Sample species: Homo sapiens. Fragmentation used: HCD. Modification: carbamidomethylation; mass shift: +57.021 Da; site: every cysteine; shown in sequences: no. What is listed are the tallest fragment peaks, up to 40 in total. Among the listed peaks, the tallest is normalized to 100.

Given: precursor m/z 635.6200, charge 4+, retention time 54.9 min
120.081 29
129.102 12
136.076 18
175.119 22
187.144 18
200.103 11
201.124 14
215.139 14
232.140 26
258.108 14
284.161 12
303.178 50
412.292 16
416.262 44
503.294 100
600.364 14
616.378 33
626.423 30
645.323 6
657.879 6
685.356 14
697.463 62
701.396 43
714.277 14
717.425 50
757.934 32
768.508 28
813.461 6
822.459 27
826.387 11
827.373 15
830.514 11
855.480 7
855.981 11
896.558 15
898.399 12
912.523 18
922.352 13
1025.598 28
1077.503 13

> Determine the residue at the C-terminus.
That is arginine (R).

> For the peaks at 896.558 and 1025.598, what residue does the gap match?
Peak-to-peak difference 129.040; matches glutamate (E), residue mass 129.043.

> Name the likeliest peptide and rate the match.
KGLITIAAQELSDNRVITLSLAGR
Match confidence: 0.99

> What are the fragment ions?
| m/z | ion |
|---|---|
| 175.119 | y1 |
| 187.144 | int(IT-CO) |
| 200.103 | int(AQ) |
| 201.124 | int(LS) |
| 215.139 | int(IT) |
| 232.140 | y2 |
| 258.108 | int(QE) |
| 303.178 | y3 |
| 412.292 | b4 |
| 416.262 | y4 |
| 503.294 | y5 |
| 600.364 | y11++ |
| 616.378 | y6 |
| 626.423 | b6 |
| 657.879 | y12++ |
| 697.463 | b7 |
| 701.396 | y13++ |
| 717.425 | y7 |
| 757.934 | y14++ |
| 822.459 | y15++ |
| 830.514 | y8 |
| 855.480 | b16++ |
| 855.981 | b16++ isotope |
| 896.558 | b9 |
| 1025.598 | b10 |

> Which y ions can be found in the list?
y1, y2, y3, y4, y5, y6, y7, y8, y11, y12, y13, y14 and y15.

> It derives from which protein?
Copine-2 (CPNE2, Q96FN4), residues 141 to 164.

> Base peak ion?
mz=503.294; ion=y5; description=the last 5 residues (SLAGR), charge 1+

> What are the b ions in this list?
b4, b6, b7, b9, b10 and b16.